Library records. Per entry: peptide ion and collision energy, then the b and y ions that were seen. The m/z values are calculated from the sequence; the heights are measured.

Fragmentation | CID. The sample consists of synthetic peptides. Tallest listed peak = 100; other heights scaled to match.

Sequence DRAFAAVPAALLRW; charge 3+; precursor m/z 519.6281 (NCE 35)
```
	205.097;14 "y1"
	281.143;3 "b5(2+)"
	316.661;2 "b6(2+)"
	361.198;3 "y2"
	366.195;9 "b7(2+)"
	413.750;53 "y7(2+)"
	414.722;6 "b8(2+)"
	450.240;3 "b9(2+)"
	463.285;7 "y8(2+)"
	474.282;5 "y3"
	485.759;6 "b10(2+)"
	490.241;1 "b4"
	498.803;3 "y9(2+)"
	542.301;7 "b11(2+)"
	587.366;3 "y4"
	598.843;4 "b12(2+)"
	632.315;4 "b6"
	658.404;4 "y5"
	676.893;100 "b13(2+)"
	731.383;18 "b7"
	826.493;8 "y7"
	828.436;1 "b8"
```

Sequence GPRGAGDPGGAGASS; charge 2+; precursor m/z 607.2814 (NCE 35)
```
	193.082;1 "y2"
	311.183;2 "b3"
	321.140;2 "y4"
	383.186;2 "b9(2+)"
	392.178;3 "y5"
	411.696;11 "b10(2+)"
	439.241;4 "b5"
	447.215;4 "b11(2+)"
	449.199;3 "y6"
	475.726;14 "b12(2+)"
	496.263;3 "b6"
	506.221;1 "y7"
	511.244;100 "b13(2+)"
	530.244;2 "y13(2+)"
	554.760;84 "b14(2+)"
	611.290;4 "b7"
	718.300;2 "y9"
	765.364;4 "b9"
	775.322;2 "y10"
	822.385;5 "b10"
	893.422;13 "b11"
	903.380;2 "y12"
	950.444;5 "b12"
	1021.481;7 "b13"
```

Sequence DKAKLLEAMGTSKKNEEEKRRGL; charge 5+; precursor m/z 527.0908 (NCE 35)
```
	244.129;5 "b2"
	315.166;61 "b3"
	335.218;5 "b6(2+)"
	377.535;2 "y9(3+)"
	379.735;16 "y6(2+)"
	399.740;5 "b7(2+)"
	420.234;14 "y10(3+)"
	435.258;5 "b8(2+)"
	443.261;7 "b4"
	444.257;20 "y7(2+)"
	462.932;9 "y11(3+)"
	491.943;11 "y12(3+)"
	501.326;100 "y4"
	508.778;5 "y8(2+)"
	539.299;14 "b15(3+)"
	544.632;68 "y14(3+)"
	556.345;7 "b5"
	565.799;32 "y9(2+)"
	579.813;5 "b11(2+)"
	582.314;18 "b16(3+)"
	588.312;57 "y15(3+)"
	611.992;45 "y16(3+)"
	625.328;16 "b17(3+)"
	629.421;25 "y5"
	668.342;25 "b18(3+)"
	669.429;9 "b6"
	687.376;9 "b13(2+)"
	692.700;23 "y18(3+)"
	693.894;11 "y11(2+)"
	730.395;41 "y19(3+)"
	737.410;9 "y12(2+)"
	787.934;2 "y13(2+)"
	798.472;5 "b7"
	808.445;2 "b15(2+)"
	816.445;14 "y14(2+)"
	869.509;5 "b8"
	881.965;2 "y15(2+)"
```

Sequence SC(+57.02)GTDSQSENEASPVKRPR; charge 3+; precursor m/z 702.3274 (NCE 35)
```
	248.070;6 "b2"
	406.139;1 "b4"
	455.783;2 "y8(2+)"
	521.166;3 "b5"
	577.325;3 "y10(2+)"
	641.847;2 "y11(2+)"
	685.363;11 "y12(2+)"
	749.392;4 "y13(2+)"
	792.908;22 "y14(2+)"
	850.422;20 "y15(2+)"
	900.945;14 "y16(2+)"
	929.456;100 "y17(2+)"
```

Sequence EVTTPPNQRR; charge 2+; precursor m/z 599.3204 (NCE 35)
```
	175.119;15 "y1"
	229.118;4 "b2"
	330.166;10 "b3"
	331.220;6 "y2"
	335.691;4 "y5(2+)"
	384.217;40 "y6(2+)"
	431.214;2 "b4"
	434.741;15 "y7(2+)"
	459.279;10 "y3"
	485.265;27 "y8(2+)"
	512.265;4 "b9(2+)"
	528.266;8 "b5"
	534.799;100 "y9(2+)"
	573.322;29 "y4"
	670.374;8 "y5"
	739.362;4 "b7"
	767.427;12 "y6"
	868.475;4 "y7"
	969.522;2 "y8"
	1023.522;25 "b9"
	1068.591;4 "y9"
```

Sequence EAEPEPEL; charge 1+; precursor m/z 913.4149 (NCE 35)
```
	330.130;2 "b3"
	358.197;55 "y3"
	487.240;1 "y4"
	556.225;22 "b5"
	584.293;100 "y5"
	653.278;1 "b6"
	713.335;6 "y6"
	782.320;17 "b7"
```

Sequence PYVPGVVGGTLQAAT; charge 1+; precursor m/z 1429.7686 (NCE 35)
```
	613.334;5 "b6"
	712.403;13 "b7"
	718.373;3 "y8"
	769.424;4 "b8"
	817.441;3 "y9"
	826.446;2 "b9"
	916.510;2 "y10"
	927.493;5 "b10"
	1040.578;11 "b11"
	1070.584;100 "y12"
	1168.636;21 "b12"
	1169.652;12 "y13"
	1239.673;30 "b13"
	1310.710;55 "b14"
	1332.716;1 "y14"
```

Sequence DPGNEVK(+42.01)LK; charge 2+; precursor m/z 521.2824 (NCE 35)
```
	147.113;1 "y1"
	213.087;6 "b2"
	260.197;13 "y2"
	270.108;6 "b3"
	384.151;12 "b4"
	415.243;9 "y7(2+)"
	430.302;26 "y3"
	463.769;28 "y8(2+)"
	513.194;100 "b5"
	529.371;26 "y4"
	612.262;13 "b6"
	658.413;23 "y5"
	772.456;14 "y6"
	782.368;16 "b7"
	829.478;20 "y7"
	895.452;19 "b8"
```

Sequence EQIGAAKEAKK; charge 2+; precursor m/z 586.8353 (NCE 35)
```
	258.108;38 "b2"
	275.208;7 "y2"
	302.195;1 "y5(2+)"
	346.245;1 "y3"
	371.193;5 "b3"
	373.232;6 "y7(2+)"
	401.743;3 "y8(2+)"
	414.217;3 "b8(2+)"
	428.214;7 "b4"
	449.735;11 "b9(2+)"
	458.285;42 "y9(2+)"
	475.287;4 "y4"
	499.251;8 "b5"
	513.783;37 "b10(2+)"
	522.314;33 "y10(2+)"
	570.288;13 "b6"
	603.382;2 "y5"
	674.420;6 "y6"
	698.383;1 "b7"
	745.457;8 "y7"
	802.478;8 "y8"
	827.426;4 "b8"
	898.463;63 "b9"
	915.562;40 "y9"
	1026.558;100 "b10"
	1043.621;15 "y10"
```

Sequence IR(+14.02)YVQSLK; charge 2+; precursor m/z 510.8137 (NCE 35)
```
	147.113;6 "y1"
	260.197;9 "y2"
	284.208;2 "b2"
	337.703;2 "b5(2+)"
	347.229;15 "y3"
	381.219;7 "b6(2+)"
	437.761;1 "b7(2+)"
	447.271;2 "b3"
	454.272;2 "y7(2+)"
	475.287;4 "y4"
	546.340;12 "b4"
	574.356;2 "y5"
	674.398;28 "b5"
	737.419;16 "y6"
	761.430;52 "b6"
	874.515;100 "b7"
```

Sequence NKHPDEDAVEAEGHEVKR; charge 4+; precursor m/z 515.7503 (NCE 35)
```
	175.119;3 "y1"
	201.645;1 "y3(2+)"
	243.145;3 "b2"
	296.646;10 "b5(2+)"
	303.214;2 "y2"
	334.696;3 "y5(2+)"
	336.158;1 "b9(3+)"
	352.181;2 "y9(3+)"
	361.167;4 "b6(2+)"
	363.206;17 "y6(2+)"
	380.204;9 "b3"
	385.204;5 "y10(3+)"
	402.282;5 "y3"
	402.851;2 "b11(3+)"
	408.883;2 "y11(3+)"
	418.680;14 "b7(2+)"
	427.728;2 "y7(2+)"
	445.865;8 "b12(3+)"
	447.225;2 "y12(3+)"
	454.199;16 "b8(2+)"
	463.246;21 "y8(2+)"
	464.872;1 "b13(3+)"
	490.239;9 "y13(3+)"
	503.733;19 "b9(2+)"
	510.559;8 "b14(3+)"
	527.767;41 "y9(2+)"
	528.581;6 "y14(3+)"
	531.325;6 "y4"
	553.573;2 "b15(3+)"
	560.932;100 "y15(3+)"
	568.254;6 "b10(2+)"
	577.302;30 "y10(2+)"
	592.284;2 "b5"
	603.773;5 "b11(2+)"
	606.619;6 "y16(3+)"
	612.820;21 "y11(2+)"
	629.294;1 "b17(3+)"
	649.317;7 "y17(3+)"
	668.384;6 "y5"
	670.334;13 "y12(2+)"
	696.805;2 "b13(2+)"
	721.326;2 "b6"
	725.405;4 "y6"
	734.855;22 "y13(2+)"
	792.368;7 "y14(2+)"
	829.856;3 "b15(2+)"
	840.895;4 "y15(2+)"
	879.390;4 "b16(2+)"
	907.390;3 "b8"
```

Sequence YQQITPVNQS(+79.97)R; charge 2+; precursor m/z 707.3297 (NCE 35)
```
	292.129;18 "b2"
	342.117;4 "y2"
	390.674;3 "y6(2+)"
	420.188;17 "b3"
	470.176;3 "y3"
	533.272;29 "b4"
	561.769;5 "y9(2+)"
	584.219;11 "y4"
	625.798;11 "y10(2+)"
	634.320;37 "b5"
	683.287;6 "y5"
	780.340;100 "y6"
	830.441;5 "b7"
	881.388;53 "y7"
	944.484;3 "b8"
	994.472;19 "y8"
	1072.542;2 "b9"
	1122.530;6 "y9"
```